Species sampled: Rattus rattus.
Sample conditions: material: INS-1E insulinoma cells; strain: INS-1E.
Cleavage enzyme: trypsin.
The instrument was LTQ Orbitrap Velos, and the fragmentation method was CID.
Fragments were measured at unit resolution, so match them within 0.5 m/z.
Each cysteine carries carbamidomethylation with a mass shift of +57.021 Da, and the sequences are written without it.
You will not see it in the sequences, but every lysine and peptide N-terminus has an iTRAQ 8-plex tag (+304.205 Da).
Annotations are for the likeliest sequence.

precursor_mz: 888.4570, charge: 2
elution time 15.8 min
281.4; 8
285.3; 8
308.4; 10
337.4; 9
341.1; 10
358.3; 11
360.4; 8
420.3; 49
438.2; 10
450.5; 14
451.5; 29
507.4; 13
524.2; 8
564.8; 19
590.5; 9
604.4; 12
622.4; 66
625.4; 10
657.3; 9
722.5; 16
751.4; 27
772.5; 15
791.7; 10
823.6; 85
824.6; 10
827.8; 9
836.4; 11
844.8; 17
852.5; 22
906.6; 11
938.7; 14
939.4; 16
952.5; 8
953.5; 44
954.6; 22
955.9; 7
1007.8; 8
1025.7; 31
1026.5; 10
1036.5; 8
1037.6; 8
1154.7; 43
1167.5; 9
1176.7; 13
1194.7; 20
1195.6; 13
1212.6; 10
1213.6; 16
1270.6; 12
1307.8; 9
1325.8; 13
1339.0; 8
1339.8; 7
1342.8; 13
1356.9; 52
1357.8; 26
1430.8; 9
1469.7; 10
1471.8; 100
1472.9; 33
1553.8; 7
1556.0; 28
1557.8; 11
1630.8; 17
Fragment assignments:
451.5 → y(1) +K
722.5 → y(4) +SAL
823.6 → y(5) +T
938.7 → y(6) +D
1025.7 → y(7) +S
1154.7 → y(8) +E
1356.9 → y(10) +SD
420.3 → b(1) +D
507.4 → b(2) +S
622.4 → b(3) +D
751.4 → b(4) +E
953.5 → b(6) +SD
1212.6 → b(9) +TSA
1325.8 → b(10) +L
1007.8 → y(7)-H2O
604.4 → b(3)-H2O
1036.5 → b(7)-H2O
1037.6 → b(7)-NH3
1194.7 → b(9)-H2O
824.6 → y(5) iso1
954.6 → b(6) iso1
1026.5 → y(7) iso1
1195.6 → b(9)-H2O iso1
1357.8 → y(10) iso1
Proposed sequence: DSDESDTSALK
Assignment confidence: 0.99
Bonds covered: 9 of 10; Order not fixed by the main ion series: S8-A9